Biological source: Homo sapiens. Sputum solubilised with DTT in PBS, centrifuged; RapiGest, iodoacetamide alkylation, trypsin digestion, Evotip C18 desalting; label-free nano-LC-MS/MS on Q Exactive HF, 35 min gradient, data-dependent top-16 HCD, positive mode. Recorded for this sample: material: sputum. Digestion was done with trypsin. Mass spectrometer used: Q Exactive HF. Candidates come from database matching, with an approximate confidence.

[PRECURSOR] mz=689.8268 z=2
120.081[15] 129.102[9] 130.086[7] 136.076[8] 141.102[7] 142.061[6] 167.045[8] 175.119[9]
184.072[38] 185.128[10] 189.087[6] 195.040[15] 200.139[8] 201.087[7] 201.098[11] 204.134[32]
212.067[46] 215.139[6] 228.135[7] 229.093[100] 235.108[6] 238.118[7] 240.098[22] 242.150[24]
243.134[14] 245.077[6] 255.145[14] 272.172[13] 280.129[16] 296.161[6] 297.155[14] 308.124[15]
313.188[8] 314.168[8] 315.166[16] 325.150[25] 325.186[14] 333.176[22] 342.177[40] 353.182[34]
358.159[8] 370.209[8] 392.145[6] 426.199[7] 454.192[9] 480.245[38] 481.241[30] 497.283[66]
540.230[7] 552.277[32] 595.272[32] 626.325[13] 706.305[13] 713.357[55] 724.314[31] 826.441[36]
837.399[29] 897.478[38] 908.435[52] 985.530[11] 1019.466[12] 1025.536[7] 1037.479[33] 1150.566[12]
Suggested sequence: NNLEALEDFE(cam)K, 75%; else none of these, 25%
Observed mass: 1377.639 Da
Ion assignments: 120.081 is Imm-F, 129.102 is y1-H2O, 130.086 is y1-NH3, 185.128 is internal AL, 200.139 is internal NL-CO, 201.087 is internal EA, 201.098 is a2, 212.067 is b2-NH3, 215.139 is internal LE-CO, 228.135 is internal NL, 229.093 is b2, 243.134 is internal LE, 245.077 is internal ED, 296.161 is internal LEA-H2O, 314.168 is internal LEA, 315.166 is y2-H2O, 325.150 is b3-NH3, 333.176 is y2, 342.177 is b3, 358.159 is internal LED, 392.145 is internal EDF, 454.192 is b4-NH3, 480.245 is y3, 595.272 is y4, 706.305 is y5-H2O, 724.314 is y5, 837.399 is y6, 908.435 is y7, 1019.466 is y8-H2O, 1037.479 is y8, 1150.566 is y9